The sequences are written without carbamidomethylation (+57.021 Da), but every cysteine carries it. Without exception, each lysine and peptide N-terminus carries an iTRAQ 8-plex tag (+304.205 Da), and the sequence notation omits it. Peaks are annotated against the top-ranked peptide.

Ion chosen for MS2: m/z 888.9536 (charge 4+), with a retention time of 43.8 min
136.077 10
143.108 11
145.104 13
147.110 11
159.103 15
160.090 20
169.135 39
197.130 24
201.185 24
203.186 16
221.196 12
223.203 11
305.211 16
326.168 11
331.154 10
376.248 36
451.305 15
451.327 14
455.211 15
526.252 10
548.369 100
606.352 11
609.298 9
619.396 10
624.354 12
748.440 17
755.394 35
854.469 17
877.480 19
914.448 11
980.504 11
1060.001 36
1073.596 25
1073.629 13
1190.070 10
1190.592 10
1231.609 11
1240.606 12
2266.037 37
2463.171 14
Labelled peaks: 136.077 (imm. Y); 305.211 (cleaved tag); 326.168 (internal-PVE); 376.248 (b_1); 451.327 (y_1); 455.211 (internal-PVEE); 548.369 (y_2); 606.352 (b_3-H2O); 619.396 (y_3); 624.354 (b_3); 748.440 (y_4); 755.394 (b_4); 854.469 (b_5); 877.480 (y_5); 980.504 (b_7-H2O); 1060.001 (b_16++); 1073.629 (y_7); 1190.070 (b_18++); 1231.609 (b_19-H2O++); 1240.606 (b_19++); 2266.037 (b_17); 2463.171 (b_19-NH3)
Candidate: ATFMVGSYGPRPEEYEFLTPVEEAPK
Assignment confidence: 99%
Modified residues: only the fixed ones; Molecular formula: C149[13C]14H246N36[15N]2O48S; Monoisotopic mass: 3551.8108 Da; Precursor error: -7.2 ppm; Matched intensity: 62%; Cleavages seen: 13 of 25

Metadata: This sample is of Mus musculus origin. Protein cleavage by trypsin. Acquisition was done on TripleTOF 5600.